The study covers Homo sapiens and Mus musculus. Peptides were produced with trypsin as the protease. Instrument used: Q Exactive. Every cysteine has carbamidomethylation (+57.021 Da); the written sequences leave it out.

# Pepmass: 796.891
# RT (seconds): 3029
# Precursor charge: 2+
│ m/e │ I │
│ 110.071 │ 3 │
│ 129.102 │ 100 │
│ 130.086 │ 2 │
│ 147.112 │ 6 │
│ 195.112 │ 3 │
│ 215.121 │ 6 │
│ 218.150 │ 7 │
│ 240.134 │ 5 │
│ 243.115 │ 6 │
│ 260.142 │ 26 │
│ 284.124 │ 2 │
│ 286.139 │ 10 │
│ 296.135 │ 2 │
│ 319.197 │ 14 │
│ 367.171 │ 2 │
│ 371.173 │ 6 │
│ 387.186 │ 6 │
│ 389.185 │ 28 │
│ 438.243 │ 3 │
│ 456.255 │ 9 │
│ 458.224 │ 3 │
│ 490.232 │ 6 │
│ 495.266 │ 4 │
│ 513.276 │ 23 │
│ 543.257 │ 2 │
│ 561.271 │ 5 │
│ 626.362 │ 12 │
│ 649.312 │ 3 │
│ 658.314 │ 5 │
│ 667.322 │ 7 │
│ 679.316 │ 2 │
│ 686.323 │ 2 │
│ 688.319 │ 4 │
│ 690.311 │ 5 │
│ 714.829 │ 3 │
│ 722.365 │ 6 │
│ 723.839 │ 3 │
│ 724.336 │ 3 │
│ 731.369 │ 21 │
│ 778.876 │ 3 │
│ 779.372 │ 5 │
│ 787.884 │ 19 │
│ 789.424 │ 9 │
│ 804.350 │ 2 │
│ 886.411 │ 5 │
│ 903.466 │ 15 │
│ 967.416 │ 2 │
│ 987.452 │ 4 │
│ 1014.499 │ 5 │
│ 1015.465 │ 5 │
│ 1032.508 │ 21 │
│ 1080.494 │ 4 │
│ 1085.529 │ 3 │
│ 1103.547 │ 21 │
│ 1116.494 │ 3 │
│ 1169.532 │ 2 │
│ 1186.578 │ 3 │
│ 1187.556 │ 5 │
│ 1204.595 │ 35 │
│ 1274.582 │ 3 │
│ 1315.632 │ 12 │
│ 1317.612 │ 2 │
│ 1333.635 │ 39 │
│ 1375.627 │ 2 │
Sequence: MKETAENYLGHTAK 99%
Mods: none
Elemental formula: C68H109N19O23S
Calculated mass: 1591.7664 Da
Explained intensity: 88%
Bond coverage: 13 of 13
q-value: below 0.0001
Order taken from the database: none
Assignments:
y1-H2O: 129.10
y12: 1333.64
y11: 1204.60
b3: 389.19
b2: 260.14
y5: 513.28
y9: 1032.51
y10: 1103.55
y13(2+): 731.37
p-H2O(2+): 787.88
y8: 903.47
y3: 319.20
y6: 626.36
y12-H2O: 1315.63
y4: 456.26
y7: 789.42
y2: 218.15
y12(2+): 667.32
b2-NH3: 243.12
b3-H2O: 371.17
y1: 147.11
b4: 490.23
y13-H2O(2+): 722.37
b5: 561.27
b6: 690.31
y11-NH3: 1187.56
y9-H2O: 1014.50
y12-H2O(2+): 658.31
b9: 1080.49
b12(2+): 688.32
y5-H2O: 495.27
imm H: 110.07
y11-H2O: 1186.58
b11: 1274.58
y4-H2O: 438.24
b13(2+) iso1: 724.34
b13-H2O(2+): 714.83
b13(2+): 723.84
y10-H2O: 1085.53
b12-H2O(2+): 679.32
b5-H2O: 543.26
y1-NH3: 130.09
int GHT: 296.14
b8: 967.42
b7: 804.35
b12: 1375.63
int GHTA: 367.17